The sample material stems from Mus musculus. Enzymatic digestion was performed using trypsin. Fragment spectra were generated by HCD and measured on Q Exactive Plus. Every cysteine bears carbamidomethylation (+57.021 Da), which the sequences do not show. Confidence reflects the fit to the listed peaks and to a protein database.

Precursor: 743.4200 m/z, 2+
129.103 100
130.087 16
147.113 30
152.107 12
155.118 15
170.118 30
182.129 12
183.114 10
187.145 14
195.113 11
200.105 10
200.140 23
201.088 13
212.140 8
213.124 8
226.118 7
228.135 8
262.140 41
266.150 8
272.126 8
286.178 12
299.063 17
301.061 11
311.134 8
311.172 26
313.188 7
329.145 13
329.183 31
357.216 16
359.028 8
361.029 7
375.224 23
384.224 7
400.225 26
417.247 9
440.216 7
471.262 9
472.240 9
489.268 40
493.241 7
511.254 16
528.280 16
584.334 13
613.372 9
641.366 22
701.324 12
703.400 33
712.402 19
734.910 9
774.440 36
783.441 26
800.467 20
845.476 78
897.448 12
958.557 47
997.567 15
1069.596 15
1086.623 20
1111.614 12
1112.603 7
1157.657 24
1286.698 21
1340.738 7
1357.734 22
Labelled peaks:
- 147.113: y1
- 262.140: y2
- 375.224: y3
- 489.268: y4
- 703.400: y5
- 774.440: y6
- 845.476: y7
- 958.557: y8
- 1086.623: y9
- 1157.657: y10
- 1286.698: y11
- 1357.734: y12
- 200.140: b2
- 329.183: b3
- 528.280: b5
- 641.366: b6
- 712.402: b7
- 783.441: b8
- 997.567: b9
- 1111.614: b10
- 129.103: y1-H2O
- 130.087: y1-NH3
- 357.216: y3-H2O
- 471.262: y4-H2O
- 472.240: y4-NH3
- 1069.596: y9-NH3
- 182.129: b2-H2O
- 183.114: b2-NH3
- 311.172: b3-H2O
- 511.254: b5-NH3
- 613.372: a6
- 734.910: prec-NH3^2
- 200.105: internal-AQ
- 201.088: internal-AE
- 228.135: internal-NL
- 272.126: internal-AEA
- 286.178: internal-AK(hib)
- 311.134: internal-EAQ-H2O
- 313.188: internal-AQI
- 329.145: internal-EAQ
- 384.224: internal-AQIA
Best hit: KAEAQIAAK(hib)NLDK
Confidence in the match: 0.90
Calculated mass: 1484.8199 Da | Bonds covered: 12 of 12 | Organism: Mus musculus